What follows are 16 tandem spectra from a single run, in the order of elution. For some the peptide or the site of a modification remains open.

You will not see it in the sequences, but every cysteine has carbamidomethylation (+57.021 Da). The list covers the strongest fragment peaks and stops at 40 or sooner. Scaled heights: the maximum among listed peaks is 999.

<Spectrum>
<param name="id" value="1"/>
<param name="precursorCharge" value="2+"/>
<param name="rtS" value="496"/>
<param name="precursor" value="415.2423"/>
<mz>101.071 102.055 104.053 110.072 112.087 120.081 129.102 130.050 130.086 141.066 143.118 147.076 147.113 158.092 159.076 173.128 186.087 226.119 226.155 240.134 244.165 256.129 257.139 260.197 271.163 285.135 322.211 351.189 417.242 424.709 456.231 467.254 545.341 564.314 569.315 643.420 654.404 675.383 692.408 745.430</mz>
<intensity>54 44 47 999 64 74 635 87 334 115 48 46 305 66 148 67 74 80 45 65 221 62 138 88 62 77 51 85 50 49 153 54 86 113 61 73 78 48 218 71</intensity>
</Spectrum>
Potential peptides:
* DAPSALKK	50%
* something unlisted	50%
Annotated peaks:
  147.11 y(1)
  643.42 y(6)
  322.21 y(6)(2+)
  129.10 y(1)-H2O
  130.09 y(1)-NH3
  159.08 a(2)
  256.13 a(3)

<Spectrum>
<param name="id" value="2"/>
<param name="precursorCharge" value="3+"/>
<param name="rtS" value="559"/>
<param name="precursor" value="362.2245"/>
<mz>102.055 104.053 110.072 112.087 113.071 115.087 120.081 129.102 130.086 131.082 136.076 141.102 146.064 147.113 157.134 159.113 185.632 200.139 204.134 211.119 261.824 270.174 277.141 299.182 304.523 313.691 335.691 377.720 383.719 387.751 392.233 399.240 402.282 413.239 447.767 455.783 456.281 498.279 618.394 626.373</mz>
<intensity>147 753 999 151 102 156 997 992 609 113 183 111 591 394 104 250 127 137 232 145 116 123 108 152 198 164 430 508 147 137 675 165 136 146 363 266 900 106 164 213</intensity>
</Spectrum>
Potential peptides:
* ARAVAERALK	80%
* something unlisted	20%
Annotated peaks:
  147.11 y(1)
  299.18 b(3)
  377.72 b(7)(2+)
  413.24 b(8)(2+)
  129.10 y(1)-H2O
  130.09 y(1)-NH3
  211.12 b(2)-NH3
  102.06 imm. E
  112.09 imm. R-NH3

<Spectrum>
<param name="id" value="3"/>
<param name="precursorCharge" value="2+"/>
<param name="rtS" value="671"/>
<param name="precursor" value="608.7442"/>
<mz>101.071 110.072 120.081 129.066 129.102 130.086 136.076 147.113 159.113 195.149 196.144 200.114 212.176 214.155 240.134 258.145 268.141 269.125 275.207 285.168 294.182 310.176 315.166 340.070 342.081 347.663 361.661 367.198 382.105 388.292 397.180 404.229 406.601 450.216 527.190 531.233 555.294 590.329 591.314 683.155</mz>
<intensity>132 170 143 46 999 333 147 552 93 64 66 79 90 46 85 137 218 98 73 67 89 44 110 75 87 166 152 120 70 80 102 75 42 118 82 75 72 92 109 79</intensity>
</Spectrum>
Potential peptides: not identified

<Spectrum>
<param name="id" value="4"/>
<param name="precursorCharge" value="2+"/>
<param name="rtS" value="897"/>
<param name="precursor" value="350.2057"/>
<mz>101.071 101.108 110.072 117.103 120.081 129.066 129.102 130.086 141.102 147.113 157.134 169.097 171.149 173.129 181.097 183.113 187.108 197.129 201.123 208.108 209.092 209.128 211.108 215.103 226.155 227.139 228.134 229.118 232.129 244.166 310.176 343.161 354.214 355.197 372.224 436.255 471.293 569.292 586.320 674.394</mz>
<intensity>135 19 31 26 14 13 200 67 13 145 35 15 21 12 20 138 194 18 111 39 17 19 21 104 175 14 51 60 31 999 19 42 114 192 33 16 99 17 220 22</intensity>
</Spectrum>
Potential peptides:
* VSPATPK	40%
* LSASPPK	15%
* something unlisted	45%
More than one sequence is compatible with the scan.
Annotated peaks, assuming the first:
  147.11 y(1)
  244.17 y(2)
  187.11 b(2)
  355.20 b(4)
  129.10 y(1)-H2O
  130.09 y(1)-NH3
  226.16 y(2)-H2O
  227.14 y(2)-NH3
  169.10 b(2)-H2O
  101.11 imm. K

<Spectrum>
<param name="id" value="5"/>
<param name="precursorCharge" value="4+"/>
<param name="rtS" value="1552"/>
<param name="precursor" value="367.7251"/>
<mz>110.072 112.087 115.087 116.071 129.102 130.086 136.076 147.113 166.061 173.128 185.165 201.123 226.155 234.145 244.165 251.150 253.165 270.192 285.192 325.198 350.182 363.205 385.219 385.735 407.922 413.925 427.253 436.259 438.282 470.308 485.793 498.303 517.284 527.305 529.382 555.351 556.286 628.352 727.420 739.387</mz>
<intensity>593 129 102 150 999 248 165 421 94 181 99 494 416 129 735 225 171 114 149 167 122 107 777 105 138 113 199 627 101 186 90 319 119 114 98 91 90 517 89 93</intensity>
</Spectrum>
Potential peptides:
* DLRLVTNRAGKPK	98%
Mass error: +2.1 ppm
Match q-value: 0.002
Protein match: Spliceosome associated factor 3, U4/U6 recycling protein (Sart3, Q9JLI8)
Residues: 829-841
Taxon: Mus musculus
Annotated peaks:
  147.11 y(1)
  244.17 y(2)
  385.74 y(7)(2+)
  436.26 y(8)(2+)
  485.79 y(9)(2+)
  413.93 y(11)(3+)
  385.22 b(3)
  498.30 b(4)
  129.10 y(1)-H2O
  130.09 y(1)-NH3
  226.16 y(2)-H2O
  427.25 y(8)-H2O(2+)
  201.12 a(2)
  470.31 a(4)
  270.19 int LR
  112.09 imm. R-NH3

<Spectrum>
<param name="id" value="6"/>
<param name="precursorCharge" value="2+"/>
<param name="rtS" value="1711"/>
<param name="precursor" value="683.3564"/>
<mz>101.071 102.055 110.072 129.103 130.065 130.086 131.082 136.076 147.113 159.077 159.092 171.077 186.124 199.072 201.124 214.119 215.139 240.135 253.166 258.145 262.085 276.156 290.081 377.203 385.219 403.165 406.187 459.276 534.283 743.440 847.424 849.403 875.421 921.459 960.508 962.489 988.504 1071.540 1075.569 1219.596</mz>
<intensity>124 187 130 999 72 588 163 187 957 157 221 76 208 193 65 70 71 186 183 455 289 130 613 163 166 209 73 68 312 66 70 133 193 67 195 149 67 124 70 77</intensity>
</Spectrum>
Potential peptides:
* ASSSDVRTAITEK isolated at M+1	90%
Annotated peaks:
  147.11 y(1)
  276.16 y(2)
  377.20 y(3)
  459.28 y(8)(2+)
  159.08 b(2)
  875.42 b(9)
  988.50 b(10)
  129.10 y(1)-H2O
  130.09 y(1)-NH3
  258.15 y(2)-H2O
  1071.54 b(11)-H2O
  131.08 a(2)
  847.42 a(9)
  960.51 a(10)
  102.06 imm. E

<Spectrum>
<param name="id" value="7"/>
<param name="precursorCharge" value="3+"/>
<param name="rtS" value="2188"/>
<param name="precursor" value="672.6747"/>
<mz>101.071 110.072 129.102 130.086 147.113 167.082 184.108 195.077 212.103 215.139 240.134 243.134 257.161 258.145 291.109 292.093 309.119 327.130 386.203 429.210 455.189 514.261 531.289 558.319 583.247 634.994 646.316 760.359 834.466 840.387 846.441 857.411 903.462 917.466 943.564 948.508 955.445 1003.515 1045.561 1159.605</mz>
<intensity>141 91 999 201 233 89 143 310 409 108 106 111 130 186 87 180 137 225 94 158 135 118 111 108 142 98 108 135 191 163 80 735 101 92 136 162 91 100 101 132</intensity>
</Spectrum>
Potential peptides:
* NPNYIRCIKPNDQQQK	90%
Mass error: +0.8 ppm
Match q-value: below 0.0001
Protein match: Unconventional myosin-Ia (Myo1a, O88329)
Residues: 582-597
Taxon: Mus musculus
Annotated peaks:
  147.11 y(1)
  531.29 y(4)
  646.32 y(5)
  760.36 y(6)
  857.41 y(7)
  429.21 y(7)(2+)
  212.10 b(2)
  1159.61 b(9)
  129.10 y(1)-H2O
  130.09 y(1)-NH3
  257.16 y(2)-H2O
  258.15 y(2)-NH3
  386.20 y(3)-NH3
  514.26 y(4)-NH3
  840.39 y(7)-NH3
  195.08 b(2)-NH3
  309.12 b(3)-NH3
  184.11 a(2)
  327.13 int PND
  455.19 int PNDQ
  558.32 int RCIK
  583.25 int PNDQQ
  101.07 imm. Q

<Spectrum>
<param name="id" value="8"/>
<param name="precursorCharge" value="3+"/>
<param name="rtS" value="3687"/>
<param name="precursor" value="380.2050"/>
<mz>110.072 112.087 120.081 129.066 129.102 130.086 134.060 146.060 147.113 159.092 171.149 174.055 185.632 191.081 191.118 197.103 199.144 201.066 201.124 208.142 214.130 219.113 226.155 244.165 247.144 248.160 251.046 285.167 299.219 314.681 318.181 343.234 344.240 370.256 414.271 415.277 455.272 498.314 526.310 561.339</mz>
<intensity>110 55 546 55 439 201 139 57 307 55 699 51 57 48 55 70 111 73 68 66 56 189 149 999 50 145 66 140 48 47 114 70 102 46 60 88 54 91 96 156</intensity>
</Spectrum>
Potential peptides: no reliable match

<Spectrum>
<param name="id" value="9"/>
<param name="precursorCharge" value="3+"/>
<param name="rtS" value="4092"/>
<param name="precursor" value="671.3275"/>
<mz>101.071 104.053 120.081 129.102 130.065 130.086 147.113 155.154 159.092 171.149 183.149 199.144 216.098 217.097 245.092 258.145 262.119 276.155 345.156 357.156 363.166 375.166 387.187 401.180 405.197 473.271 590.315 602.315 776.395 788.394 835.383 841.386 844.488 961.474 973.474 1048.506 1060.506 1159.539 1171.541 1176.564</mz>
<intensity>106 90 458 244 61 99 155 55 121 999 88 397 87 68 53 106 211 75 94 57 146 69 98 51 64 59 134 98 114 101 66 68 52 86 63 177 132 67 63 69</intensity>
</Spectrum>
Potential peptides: no reliable match

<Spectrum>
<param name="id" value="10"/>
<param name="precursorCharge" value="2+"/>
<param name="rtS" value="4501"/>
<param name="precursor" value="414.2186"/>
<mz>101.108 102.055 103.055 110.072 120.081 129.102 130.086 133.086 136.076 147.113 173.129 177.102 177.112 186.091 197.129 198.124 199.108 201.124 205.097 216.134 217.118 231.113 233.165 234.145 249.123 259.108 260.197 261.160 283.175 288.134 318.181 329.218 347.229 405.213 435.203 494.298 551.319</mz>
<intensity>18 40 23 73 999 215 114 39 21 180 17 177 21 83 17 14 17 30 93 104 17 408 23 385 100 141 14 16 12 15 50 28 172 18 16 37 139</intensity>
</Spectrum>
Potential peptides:
* EFGFLSK	95%
Mass error: +0.2 ppm
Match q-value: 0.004
Annotated peaks:
  147.11 y(1)
  234.15 y(2)
  347.23 y(3)
  494.30 y(4)
  551.32 y(5)
  129.10 y(1)-H2O
  130.09 y(1)-NH3
  216.13 y(2)-H2O
  217.12 y(2)-NH3
  329.22 y(3)-H2O
  259.11 b(2)-H2O
  102.06 a(1)
  249.12 a(2)
  405.21 p-H2O(2+)
  173.13 int LS-CO
  177.10 int FG-CO
  201.12 int LS
  205.10 int FG
  233.17 int FL-CO
  261.16 int FL
  318.18 int GFL
  101.11 imm. K
  120.08 imm. F

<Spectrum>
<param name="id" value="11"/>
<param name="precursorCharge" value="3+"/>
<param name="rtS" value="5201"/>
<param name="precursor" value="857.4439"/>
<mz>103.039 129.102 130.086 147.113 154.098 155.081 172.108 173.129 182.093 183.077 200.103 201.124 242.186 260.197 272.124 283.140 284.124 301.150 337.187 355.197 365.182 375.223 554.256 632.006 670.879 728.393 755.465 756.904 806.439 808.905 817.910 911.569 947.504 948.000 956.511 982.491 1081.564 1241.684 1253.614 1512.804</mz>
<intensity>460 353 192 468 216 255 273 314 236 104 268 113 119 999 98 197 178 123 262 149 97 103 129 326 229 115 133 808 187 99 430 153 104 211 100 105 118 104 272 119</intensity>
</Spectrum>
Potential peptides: no reliable match

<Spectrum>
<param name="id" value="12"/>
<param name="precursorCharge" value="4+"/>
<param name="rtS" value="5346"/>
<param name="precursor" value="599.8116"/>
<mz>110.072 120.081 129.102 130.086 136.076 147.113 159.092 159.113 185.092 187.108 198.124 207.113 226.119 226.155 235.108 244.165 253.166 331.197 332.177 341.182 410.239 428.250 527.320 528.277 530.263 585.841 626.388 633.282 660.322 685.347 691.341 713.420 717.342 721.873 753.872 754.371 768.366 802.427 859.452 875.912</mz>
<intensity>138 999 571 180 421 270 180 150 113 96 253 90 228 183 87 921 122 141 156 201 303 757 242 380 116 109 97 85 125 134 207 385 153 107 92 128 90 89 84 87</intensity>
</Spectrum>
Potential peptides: no reliable match

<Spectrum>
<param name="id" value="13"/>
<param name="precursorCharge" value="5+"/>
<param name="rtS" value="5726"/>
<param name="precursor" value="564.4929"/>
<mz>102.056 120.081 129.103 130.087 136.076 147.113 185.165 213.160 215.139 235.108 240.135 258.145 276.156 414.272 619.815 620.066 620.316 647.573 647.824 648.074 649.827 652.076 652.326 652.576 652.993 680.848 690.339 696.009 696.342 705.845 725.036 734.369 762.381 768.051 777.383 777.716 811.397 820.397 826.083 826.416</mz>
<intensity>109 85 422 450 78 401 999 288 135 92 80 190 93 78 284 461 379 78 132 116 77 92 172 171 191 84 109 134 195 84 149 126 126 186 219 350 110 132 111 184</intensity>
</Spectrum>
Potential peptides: none found

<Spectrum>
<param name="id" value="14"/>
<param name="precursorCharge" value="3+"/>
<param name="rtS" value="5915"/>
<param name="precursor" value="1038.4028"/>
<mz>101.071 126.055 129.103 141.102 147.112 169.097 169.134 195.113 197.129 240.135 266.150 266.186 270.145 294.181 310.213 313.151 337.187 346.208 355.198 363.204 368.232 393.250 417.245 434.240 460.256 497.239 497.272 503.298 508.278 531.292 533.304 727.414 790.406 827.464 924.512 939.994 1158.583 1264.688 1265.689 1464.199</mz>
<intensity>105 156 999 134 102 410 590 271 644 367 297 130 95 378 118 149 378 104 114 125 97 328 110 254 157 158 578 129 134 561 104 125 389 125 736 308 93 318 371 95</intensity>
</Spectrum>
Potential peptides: unassigned

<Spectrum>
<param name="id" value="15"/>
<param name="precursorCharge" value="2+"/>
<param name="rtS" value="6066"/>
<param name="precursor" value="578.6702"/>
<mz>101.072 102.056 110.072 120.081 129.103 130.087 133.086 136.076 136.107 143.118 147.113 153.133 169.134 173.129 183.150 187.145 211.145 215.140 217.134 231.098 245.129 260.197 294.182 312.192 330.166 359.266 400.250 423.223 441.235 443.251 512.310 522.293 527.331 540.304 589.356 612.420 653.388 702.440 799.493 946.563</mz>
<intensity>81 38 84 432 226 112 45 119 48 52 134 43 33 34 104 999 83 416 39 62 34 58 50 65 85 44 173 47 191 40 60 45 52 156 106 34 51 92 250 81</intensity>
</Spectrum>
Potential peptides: no confident match

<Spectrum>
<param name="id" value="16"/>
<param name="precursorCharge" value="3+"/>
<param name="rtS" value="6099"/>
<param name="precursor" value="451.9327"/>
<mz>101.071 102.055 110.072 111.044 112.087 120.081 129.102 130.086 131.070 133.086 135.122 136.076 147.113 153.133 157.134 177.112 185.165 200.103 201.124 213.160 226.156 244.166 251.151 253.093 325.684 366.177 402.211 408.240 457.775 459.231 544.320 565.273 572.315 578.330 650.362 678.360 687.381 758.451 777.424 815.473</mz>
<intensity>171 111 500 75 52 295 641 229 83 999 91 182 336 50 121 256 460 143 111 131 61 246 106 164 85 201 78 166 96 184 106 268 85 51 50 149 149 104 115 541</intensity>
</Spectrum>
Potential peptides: not identified

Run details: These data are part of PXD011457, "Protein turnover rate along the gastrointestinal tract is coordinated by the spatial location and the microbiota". The sample material stems from Mus musculus. Sample conditions: fraction: SAX fraction pH 11. Proteins were subjected to digestion with trypsin. Fragmentation: HCD.